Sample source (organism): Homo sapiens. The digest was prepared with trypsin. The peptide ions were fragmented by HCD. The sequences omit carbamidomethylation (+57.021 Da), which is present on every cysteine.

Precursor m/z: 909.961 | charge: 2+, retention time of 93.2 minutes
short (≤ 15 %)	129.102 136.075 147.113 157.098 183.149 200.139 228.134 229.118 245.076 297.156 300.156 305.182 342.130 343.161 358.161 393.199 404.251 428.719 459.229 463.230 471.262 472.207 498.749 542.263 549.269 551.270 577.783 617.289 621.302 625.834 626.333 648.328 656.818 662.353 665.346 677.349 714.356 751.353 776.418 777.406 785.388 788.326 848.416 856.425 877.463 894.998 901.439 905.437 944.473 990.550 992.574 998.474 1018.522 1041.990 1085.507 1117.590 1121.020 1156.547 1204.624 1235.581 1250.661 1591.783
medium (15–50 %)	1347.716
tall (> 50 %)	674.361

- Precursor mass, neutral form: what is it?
  Result 1817.907 Da; calc: (m/z − 1.00728) × 2.

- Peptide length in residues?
  A total of 17 residues.

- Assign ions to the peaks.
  {"147.113": "y1+", "305.182": "y3+", "404.251": "y4+", "677.349": "y7+", "776.418": "y8+", "877.463": "y9+", "990.550": "y10+", "1250.661": "y12+", "625.834": "y12++", "1347.716": "y13+", "674.361": "y13++", "1591.783": "y15+", "228.134": "b2+", "343.161": "b3+", "472.207": "b4+", "129.102": "y1-H2O+", "200.139": "a2+", "901.439": "precursor-NH3++", "157.098": "internal-VG", "229.118": "internal-LD", "245.076": "internal-DE", "342.130": "internal-DEP", "358.161": "internal-LDE", "471.262": "internal-PPYL", "136.075": "imm(Y)", "626.333": "y12++ isotope"}

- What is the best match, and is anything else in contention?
  [Carbamyl]-ALDEPPYLTVGTDVSAK [near certain]

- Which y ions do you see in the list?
  y1, y3, y4, y7, y8, y9, y10, y12, y13 and y15.

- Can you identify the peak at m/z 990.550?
  The ion observed at m/z 990.550 is y10+. It represents the last 10 residues (LTVGTDVSAK), charge 1+.

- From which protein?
  AT-rich interactive domain-containing protein 4B (ARID4B, Q4LE39), residues 3 to 19.